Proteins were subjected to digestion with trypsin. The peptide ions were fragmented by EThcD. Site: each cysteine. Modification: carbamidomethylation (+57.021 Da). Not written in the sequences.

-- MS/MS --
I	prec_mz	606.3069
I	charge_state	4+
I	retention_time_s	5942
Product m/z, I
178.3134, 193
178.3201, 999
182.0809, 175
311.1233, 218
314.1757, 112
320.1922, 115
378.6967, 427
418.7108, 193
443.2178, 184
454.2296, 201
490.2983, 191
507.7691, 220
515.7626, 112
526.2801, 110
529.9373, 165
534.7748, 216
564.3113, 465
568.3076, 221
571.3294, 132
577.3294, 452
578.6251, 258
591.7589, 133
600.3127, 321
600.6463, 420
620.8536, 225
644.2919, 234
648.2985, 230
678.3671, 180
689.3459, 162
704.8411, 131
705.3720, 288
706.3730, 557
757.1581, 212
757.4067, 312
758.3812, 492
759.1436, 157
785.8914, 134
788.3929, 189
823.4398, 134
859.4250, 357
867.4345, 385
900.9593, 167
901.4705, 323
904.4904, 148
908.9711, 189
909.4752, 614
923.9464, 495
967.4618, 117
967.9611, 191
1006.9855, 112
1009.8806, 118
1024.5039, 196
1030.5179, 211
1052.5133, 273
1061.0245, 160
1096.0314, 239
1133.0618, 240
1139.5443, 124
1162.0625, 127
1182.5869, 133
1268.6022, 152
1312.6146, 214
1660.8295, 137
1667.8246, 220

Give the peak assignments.
507.7691: y8^2, 564.3113: y9^2, 620.8536: y10^2, 678.3671: y11^2, 758.3812: y12^2, 867.4345: y14^2, 578.6251: y14^3, 314.1757: z5^2, 378.6967: z6^2, 443.2178: z7^2, 785.8914: z13^2, 859.4250: z14^2, 923.9464: z15^2, 967.4618: z16^2, 1052.5133: z18^2, 1096.0314: z19^2, 1139.5443: z20^2, 689.3459: b7, 418.7108: b8^2, 454.2296: b9^2, 591.7589: b11^2, 648.2985: b12^2, 704.8411: b13^2, 320.1922: c3, 490.2983: c5, 577.3294: c6, 706.3730: c7, 1312.6146: c12, 1667.8246: c15, 1133.0618: c20^2, 967.9611: z16^2 M+1

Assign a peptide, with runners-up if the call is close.
KSSGLSEFACDLLLEENTRPR
Estimated confidence: very high

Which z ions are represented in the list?
z5, z6, z7, z13, z14, z15, z16, z18, z19 and z20.

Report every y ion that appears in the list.
y8, y9, y10, y11, y12 and y14.

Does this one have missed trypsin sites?
After K1; 1 in total.

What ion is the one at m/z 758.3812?
The m/z 758.3812 peak is y12^2, meaning the last 12 residues (CDLLLEENTRPR), charge 2+.